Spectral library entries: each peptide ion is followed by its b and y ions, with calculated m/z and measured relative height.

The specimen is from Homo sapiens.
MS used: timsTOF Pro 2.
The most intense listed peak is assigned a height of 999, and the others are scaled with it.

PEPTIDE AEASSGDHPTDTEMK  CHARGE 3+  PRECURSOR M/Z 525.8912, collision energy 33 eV
278.153 819 y2
407.196 65 y3
479.719 999 y8++
508.244 460 y4
537.232 79 y9++
565.743 618 y10++
609.259 338 y11++
623.271 374 y5
652.775 776 y12++
688.293 654 y13++
715.280 316 b14++
724.318 288 y6
752.815 474 y14++
821.371 978 y7
958.430 72 y8
1130.478 532 y10
1217.510 72 y11
1304.542 194 y12

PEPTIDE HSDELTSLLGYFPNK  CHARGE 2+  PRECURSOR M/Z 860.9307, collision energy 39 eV
225.098 999 b2
358.208 438 y3
469.168 158 b4
505.277 368 y4
582.252 502 b5
668.340 169 y5
683.299 298 b6
770.332 134 b7
838.446 117 y7
883.416 315 b8
951.530 327 y8
1038.562 263 y9
1139.609 298 y10
1216.584 199 b11
1252.694 479 y11
1381.736 339 y12
1496.763 263 y13

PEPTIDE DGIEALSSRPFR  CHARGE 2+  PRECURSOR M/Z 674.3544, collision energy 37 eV
415.182 999 b4
486.219 876 b5
662.373 780 y5
749.405 725 y6
773.368 848 b8
1062.569 137 y9
1173.590 602 b11

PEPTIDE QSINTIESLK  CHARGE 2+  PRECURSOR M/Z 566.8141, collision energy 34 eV
216.098 56 b2
329.182 459 b3
347.229 298 y3
476.271 496 y4
544.273 677 b5
589.356 261 y5
657.357 329 b6
690.403 540 y6
786.399 124 b7
804.446 999 y7
917.530 844 y8
986.515 410 b9
1004.562 354 y9

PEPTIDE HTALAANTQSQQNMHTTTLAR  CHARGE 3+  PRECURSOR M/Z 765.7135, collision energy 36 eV
239.114 701 b2
400.225 738 y7++
423.235 535 b4
494.272 571 b5
565.309 666 b6
662.383 642 y6
694.341 999 y12++
758.370 761 y13++
799.442 654 y7
867.902 904 b16++
930.483 488 y8
936.953 428 y17++
968.950 666 b18++
1029.013 714 y19++
1044.526 369 y9
1172.584 119 y10
1300.643 606 y11
1387.675 262 y12

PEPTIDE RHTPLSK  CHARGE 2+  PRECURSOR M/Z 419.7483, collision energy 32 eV
234.145 392 y2
294.167 719 b2
395.215 999 b3
444.282 480 y4
605.352 376 b5
682.388 184 y6
692.384 456 b6

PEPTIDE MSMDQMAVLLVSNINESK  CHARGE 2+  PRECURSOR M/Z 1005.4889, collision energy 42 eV
363.187 844 y3
465.147 310 b4
477.230 525 y4
593.206 396 b5
704.357 215 y6
724.246 663 b6
791.389 844 y7
795.283 439 b7
890.458 999 y8
894.352 482 b8
1003.542 86 y9
1007.436 370 b9
1116.626 680 y10
1120.520 413 b10
1215.694 336 y11
1219.588 198 b11
1286.731 190 y12
1417.772 95 y13
1533.747 181 b14

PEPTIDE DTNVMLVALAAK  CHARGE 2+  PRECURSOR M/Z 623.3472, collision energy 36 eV
289.187 748 y3
331.125 669 b3
402.271 209 y4
430.193 319 b4
473.308 382 y5
561.234 471 b5
572.377 863 y6
674.318 413 b6
685.461 999 y7
773.386 298 b7
816.501 884 y8
844.423 131 b8
915.570 450 y9
1029.613 105 y10